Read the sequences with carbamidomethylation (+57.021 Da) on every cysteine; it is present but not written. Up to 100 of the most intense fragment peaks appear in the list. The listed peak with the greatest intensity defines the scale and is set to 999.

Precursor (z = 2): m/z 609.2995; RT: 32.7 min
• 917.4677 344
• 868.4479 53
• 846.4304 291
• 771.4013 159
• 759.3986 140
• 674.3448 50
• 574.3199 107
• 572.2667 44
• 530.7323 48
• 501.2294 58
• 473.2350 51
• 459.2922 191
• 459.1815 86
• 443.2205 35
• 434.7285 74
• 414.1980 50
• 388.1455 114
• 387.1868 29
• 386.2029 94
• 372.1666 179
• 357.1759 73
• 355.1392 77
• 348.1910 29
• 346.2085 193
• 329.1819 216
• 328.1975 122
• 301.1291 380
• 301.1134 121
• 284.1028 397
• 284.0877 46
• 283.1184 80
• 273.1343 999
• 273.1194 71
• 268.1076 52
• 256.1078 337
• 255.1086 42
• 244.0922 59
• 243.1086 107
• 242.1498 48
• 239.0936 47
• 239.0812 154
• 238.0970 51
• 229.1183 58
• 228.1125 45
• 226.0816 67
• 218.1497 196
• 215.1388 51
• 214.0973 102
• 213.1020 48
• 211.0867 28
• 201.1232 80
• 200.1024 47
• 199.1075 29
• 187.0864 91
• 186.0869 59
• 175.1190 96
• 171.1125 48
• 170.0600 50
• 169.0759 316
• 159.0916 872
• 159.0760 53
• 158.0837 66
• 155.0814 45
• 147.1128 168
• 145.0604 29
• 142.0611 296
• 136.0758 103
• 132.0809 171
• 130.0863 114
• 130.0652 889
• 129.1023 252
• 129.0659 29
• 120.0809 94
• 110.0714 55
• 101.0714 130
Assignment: NWASGQDLQAK (confidence 99%)
Chemical formula: C52H80N16O18 | Monoisotopic mass: 1216.5836 Da | Precursor error: +0.7 ppm | Explained intensity: 59% | Cleavages seen: 8 of 10 | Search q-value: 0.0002 | Protein match: NADH dehydrogenase [ubiquinone] 1 alpha subcomplex subunit 7 (Ndufa7, Q9Z1P6) | Location: 13-23 | Protein's organism: Mus musculus | Precursor neutral mass: 1216.584 Da | Order not shown by the fragments: N1-W2, G5-Q6
Fragment matches:
ion	m/z
Q immonium	101.0714
y(1)-H2O	129.1023
y(1)-NH3	130.0863
internal-SG	145.0604
y(1)	147.1128
internal-AS	159.0760
W immonium	159.0916
internal-GQ	186.0869
internal-QA	200.1024
y(2)-NH3	201.1232
y(2)	218.1497
internal-DL	229.1183
internal-LQ	242.1498
internal-QD	244.0922
internal-SGQ-H2O	255.1086
internal-SGQ	273.1194
a(2)	273.1343
b(2)-H2O	283.1184
b(2)-NH3	284.1028
internal-GQD	301.1134
b(2)	301.1291
y(3)-H2O	328.1975
y(3)-NH3	329.1819
y(3)	346.2085
b(3)-NH3	355.1392
internal-QDL	357.1759
b(3)	372.1666
internal-SGQD	388.1455
internal-GQDL	414.1980
y(4)	459.2922
y(5)	574.3199
y(7)	759.3986
y(8)	846.4304
y(9)	917.4677

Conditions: Species of origin: Mus musculus. The sample: strain: mdxmTR; material: skeletal muscle. The proteins underwent trypsin digestion. The instrument used was Q Exactive.